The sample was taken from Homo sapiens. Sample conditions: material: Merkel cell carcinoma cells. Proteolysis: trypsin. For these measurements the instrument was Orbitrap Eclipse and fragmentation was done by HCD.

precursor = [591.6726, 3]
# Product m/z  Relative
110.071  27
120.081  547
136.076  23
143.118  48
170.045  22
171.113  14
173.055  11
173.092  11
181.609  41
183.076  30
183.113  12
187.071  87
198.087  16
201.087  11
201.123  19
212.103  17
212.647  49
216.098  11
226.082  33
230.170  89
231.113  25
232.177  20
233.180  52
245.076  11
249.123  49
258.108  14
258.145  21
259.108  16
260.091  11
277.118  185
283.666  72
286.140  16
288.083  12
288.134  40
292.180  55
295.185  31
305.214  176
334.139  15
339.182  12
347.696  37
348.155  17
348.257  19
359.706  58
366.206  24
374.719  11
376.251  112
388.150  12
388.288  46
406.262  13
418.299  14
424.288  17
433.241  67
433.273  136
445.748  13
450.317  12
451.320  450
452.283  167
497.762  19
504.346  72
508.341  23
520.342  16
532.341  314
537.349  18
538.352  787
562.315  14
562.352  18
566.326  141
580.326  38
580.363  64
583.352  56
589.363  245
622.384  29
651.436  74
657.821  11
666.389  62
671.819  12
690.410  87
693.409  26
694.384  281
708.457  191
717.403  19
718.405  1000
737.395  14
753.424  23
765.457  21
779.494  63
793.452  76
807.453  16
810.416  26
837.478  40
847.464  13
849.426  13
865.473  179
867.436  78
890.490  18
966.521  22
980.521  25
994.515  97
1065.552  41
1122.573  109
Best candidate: (tmtpro)-AGVGEFEAGISK(tmtpro)
Probability: 0.99
Theoretical neutral mass: 1771.9965 Da | Precursor mass error: -0.3 ppm | Share of listed intensity explained: 70% | Residues whose order the peaks leave open: none
Annotated peaks:
y1 +K(tmtpro): 451.320
y2 +S: 538.352
y3 +I: 651.436
y4 +G: 708.457
y5 +A: 779.494
b1 +(tmtpro)-A: 376.251
b2 +G: 433.273
b3 +V: 532.341
b4 +G: 589.363
b5 +E: 718.405
b6 +F: 865.473
b7 +E: 994.515
b8 +A: 1065.552
b9 +G: 1122.573
y2-H2O: 520.342
b6-H2O: 847.464
a1: 348.257
a3: 504.346
a5: 690.410
a6: 837.478
a7: 966.521
GI-CO internal: 143.118
GI internal: 171.113
EA-CO internal: 173.092
EA-H2O internal: 183.076
IS-H2O internal: 183.113
GE internal: 187.071
EA internal: 201.087
IS internal: 201.123
EF-CO internal: 249.123
EAG internal: 258.108
GIS internal: 258.145
EF-H2O internal: 259.108
EF internal: 277.118
VGE internal: 286.140
GEF internal: 334.139
FEA internal: 348.155
imm F: 120.081
tag ion: 305.214